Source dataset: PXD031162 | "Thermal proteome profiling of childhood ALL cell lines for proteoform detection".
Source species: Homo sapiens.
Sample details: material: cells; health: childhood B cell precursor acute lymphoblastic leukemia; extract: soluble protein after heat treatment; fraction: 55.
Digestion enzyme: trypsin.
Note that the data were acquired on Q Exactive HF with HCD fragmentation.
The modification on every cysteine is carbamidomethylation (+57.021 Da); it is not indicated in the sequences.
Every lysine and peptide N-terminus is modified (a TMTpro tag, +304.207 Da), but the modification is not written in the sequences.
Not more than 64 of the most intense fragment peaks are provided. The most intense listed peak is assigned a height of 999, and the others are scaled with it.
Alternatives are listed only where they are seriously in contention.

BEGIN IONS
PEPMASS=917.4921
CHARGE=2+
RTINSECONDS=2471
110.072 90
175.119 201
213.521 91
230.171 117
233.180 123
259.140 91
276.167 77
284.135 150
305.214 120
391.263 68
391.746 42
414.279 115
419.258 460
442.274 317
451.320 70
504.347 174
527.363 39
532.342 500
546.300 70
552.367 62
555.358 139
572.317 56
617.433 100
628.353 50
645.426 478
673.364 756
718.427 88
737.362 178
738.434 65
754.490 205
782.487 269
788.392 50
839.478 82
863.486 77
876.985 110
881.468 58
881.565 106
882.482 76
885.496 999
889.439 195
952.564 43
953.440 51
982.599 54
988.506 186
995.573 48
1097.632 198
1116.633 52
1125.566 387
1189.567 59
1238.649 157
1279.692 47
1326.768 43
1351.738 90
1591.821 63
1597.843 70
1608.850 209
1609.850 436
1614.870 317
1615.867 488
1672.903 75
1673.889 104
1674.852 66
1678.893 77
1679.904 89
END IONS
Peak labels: y1 (175.119), y2 (276.167), y7 (737.362), y9 (953.440), y11 (1189.567), b1 (419.258), b2 (532.342), b3 (645.426), b4 (782.487), b6 (982.599), b7 (1097.632), b9(2+) (628.353), y2-17 (259.140), y6-64 (572.317), y7-64 (673.364), y8-64 (788.392), y9-64 (889.439), y10-64 (988.506), y11-64 (1125.566), y12-64 (1238.649), y13-64 (1351.738), a1 (391.263), a2 (504.347), a3 (617.433), a4 (754.490), p-64(2+) (885.496), immonium H (110.072), tag ion (305.214)
Peptide call: NLLHVTDTGVGM(ox)TR
P(correct): 0.99
PTMs: oxidation on M12 | Molecular formula: C71[13C]7H133N21[15N]2O25S | Matched intensity: 60% | Bond coverage: 10 of 13 | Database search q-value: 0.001 | Taxon: Homo sapiens | Neutral mass: 1832.970 Da